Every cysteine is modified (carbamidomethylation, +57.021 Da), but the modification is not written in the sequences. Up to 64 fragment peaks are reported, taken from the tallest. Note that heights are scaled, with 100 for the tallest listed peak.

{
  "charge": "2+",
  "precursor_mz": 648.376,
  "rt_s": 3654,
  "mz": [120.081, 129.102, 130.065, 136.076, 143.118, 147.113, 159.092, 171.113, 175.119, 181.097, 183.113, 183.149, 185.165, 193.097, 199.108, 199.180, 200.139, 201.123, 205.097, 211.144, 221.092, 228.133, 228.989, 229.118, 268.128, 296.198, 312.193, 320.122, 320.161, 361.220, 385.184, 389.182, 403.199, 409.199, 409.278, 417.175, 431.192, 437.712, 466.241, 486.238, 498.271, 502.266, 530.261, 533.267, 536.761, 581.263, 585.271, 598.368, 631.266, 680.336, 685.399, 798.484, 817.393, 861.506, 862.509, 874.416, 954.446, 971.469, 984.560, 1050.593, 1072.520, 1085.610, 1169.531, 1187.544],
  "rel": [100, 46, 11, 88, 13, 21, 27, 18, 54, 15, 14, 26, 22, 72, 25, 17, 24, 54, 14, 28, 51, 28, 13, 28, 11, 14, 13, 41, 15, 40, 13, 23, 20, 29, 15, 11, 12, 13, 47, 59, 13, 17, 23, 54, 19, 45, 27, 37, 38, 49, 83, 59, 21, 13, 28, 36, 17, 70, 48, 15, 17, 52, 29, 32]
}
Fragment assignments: y1 +R 175.12; y5 598.37; y6 +S 685.40; y7 +L 798.48; y8 +W 984.56; y9 +T 1085.61; b2 +LP 211.14; b3 +T 312.19; b4 +W 498.27; a2 183.15; W immonium 159.09
Best match: LPTWLSPVQVR (prob. 0.99)
Calculated mass: 1294.7398 Da; Bonds covered: 6 of 10; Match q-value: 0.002; Precursor neutral mass: 1294.737 Da

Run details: The sample: organism: Metallosphaera javensis and Candidatus Micrarchaeota ARM-1; material: whole cells; treatment: co-culture with symbiont ARM-1. The sample was digested using trypsin. Acquisition: HCD on Orbitrap Exploris 480.